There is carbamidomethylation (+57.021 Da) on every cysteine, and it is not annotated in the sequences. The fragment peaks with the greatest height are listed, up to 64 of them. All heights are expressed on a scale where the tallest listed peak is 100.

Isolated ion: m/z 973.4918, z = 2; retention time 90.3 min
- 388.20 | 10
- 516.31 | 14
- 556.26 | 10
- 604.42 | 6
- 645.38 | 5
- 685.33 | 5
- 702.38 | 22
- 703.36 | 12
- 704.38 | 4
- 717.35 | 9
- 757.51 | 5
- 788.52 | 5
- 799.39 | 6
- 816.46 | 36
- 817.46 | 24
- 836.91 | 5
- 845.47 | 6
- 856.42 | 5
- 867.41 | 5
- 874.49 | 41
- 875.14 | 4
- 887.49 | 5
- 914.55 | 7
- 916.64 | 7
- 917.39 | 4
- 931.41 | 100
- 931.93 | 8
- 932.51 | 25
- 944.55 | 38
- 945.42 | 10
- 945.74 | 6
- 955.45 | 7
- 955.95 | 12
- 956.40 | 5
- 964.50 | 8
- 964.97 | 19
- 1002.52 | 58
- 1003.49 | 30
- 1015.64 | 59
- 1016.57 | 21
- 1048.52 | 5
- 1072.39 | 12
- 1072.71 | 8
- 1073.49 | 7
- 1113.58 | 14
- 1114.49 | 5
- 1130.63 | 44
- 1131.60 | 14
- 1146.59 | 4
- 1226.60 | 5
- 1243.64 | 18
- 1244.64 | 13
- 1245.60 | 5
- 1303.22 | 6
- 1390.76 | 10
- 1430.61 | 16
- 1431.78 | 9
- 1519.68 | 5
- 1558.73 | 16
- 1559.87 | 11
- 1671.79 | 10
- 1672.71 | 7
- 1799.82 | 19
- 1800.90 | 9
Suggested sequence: VVVEEFLQAGGDGEQLQK [very high]
Mods: none
Theoretical neutral mass: 1944.9793 Da
Error: -5.3 ppm
Explained intensity: 81%
Bond coverage: 14 of 17
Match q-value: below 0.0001
Source protein: Choline/carnitine acyltransferase domain-containing protein (AB1Y20_020186, A0AB34JXE7)
Position in protein: 47-64
Species: Prymnesium parvum
Residues whose order the peaks leave open: V1-E4
Explained peaks:
* 388.20 = y3
* 516.31 = y4
* 556.26 = b5
* 645.38 = y5
* 702.38 = y6
* 703.36 = b6
* 704.38 = b6 iso1
* 788.52 = a7
* 816.46 = b7
* 817.46 = y7
* 856.42 = y8-18
* 874.49 = y8
* 914.55 = y9-17
* 916.64 = a8
* 931.41 = y9
* 944.55 = b8
* 945.42 = b8 iso1
* 964.50 = precursor-18(2+)
* 1002.52 = y10
* 1003.49 = y10 iso1
* 1015.64 = b9
* 1016.57 = b9 iso1
* 1072.71 = b10
* 1113.58 = y11-17
* 1114.49 = y11-17 iso1
* 1130.63 = y11
* 1131.60 = y11 iso1
* 1243.64 = y12
* 1244.64 = b12
* 1245.60 = b12 iso1
* 1390.76 = y13
* 1430.61 = b14
* 1431.78 = b14 iso1
* 1519.68 = y14
* 1558.73 = b15
* 1559.87 = b15 iso1
* 1671.79 = b16
* 1672.71 = b16 iso1
* 1799.82 = b17
* 1800.90 = b17 iso1

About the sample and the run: The biological source of the sample is Prymnesium parvum. Sample details: strain: 12B1; material: lyophilized cell pellet; extract: tryptic peptides (urea/SDS lysate). Protein digestion was performed with trypsin. Measured on Orbitrap Fusion (CID). Fragment tolerance: 0.5 m/z.